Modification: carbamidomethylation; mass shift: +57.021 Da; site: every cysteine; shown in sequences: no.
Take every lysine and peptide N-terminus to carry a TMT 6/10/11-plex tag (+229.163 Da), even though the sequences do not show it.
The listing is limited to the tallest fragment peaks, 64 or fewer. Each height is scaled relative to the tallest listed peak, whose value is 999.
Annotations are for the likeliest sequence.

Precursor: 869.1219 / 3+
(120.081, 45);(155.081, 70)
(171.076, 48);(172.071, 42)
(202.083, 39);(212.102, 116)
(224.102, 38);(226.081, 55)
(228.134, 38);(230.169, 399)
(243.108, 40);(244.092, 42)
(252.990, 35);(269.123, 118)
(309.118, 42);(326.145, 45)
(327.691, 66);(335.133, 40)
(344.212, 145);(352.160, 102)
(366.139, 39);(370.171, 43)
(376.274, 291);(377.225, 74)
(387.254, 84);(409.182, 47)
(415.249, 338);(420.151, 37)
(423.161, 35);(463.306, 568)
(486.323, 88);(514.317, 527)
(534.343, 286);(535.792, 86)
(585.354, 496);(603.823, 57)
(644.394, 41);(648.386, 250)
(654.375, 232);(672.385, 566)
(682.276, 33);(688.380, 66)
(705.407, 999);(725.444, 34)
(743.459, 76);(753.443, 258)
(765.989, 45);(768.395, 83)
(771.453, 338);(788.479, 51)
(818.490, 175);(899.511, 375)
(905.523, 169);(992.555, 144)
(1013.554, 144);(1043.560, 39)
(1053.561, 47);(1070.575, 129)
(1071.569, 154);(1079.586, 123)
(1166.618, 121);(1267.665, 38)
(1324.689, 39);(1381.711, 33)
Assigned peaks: 155.081 is int GP, 172.071 is int NG, 212.102 is int GPG, 228.134 is int VQ, 230.169 is cleaved tag, 243.108 is int QN, 269.123 is int NGP, 326.145 is int NGPG, 344.212 is b1, 370.171 is int PGGGT, 376.274 is y1, 387.254 is a2, 415.249 is b2, 463.306 is y2, 486.323 is a3, 514.317 is b3, 534.343 is y3, 585.354 is b4, 644.394 is a5, 648.386 is y4, 654.375 is b5-H2O, 672.385 is b5, 688.380 is y5-NH3, 705.407 is y5, 743.459 is a6, 753.443 is b6-H2O, 768.395 is y15^2, 771.453 is b6, 818.490 is y6, 899.511 is b7, 905.523 is y7, 992.555 is y8, 1013.554 is b8, 1070.575 is b9, 1071.569 is b9+i, 1079.586 is y9, 1166.618 is y10, 1267.665 is y11, 1324.689 is y12, 1381.711 is y13
Best match: NAVASVQNGPGGGTSSSSIGNASK
Match confidence: 99%
PTMs: only the fixed ones | Theoretical neutral mass: 2604.3509 Da | Share of listed intensity explained: 88% | Bonds covered: 22 of 23 | From protein: THO complex subunit 2 (Thoc2, B1AZI6) | Location: 1195-1218 | Species: Mus musculus | Precursor neutral mass: 2604.344 Da

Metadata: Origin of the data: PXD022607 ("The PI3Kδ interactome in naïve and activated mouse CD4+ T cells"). Sample from Mus musculus. The sample: material: CD4+ T cell blasts; extract: streptavidin affinity purification; mixed: p110δ-AviTag vs control pull-down, unstimulated vs TCR-stimulated. Proteolysis was carried out with trypsin. The instrument was Q Exactive Plus, and the fragmentation method was HCD.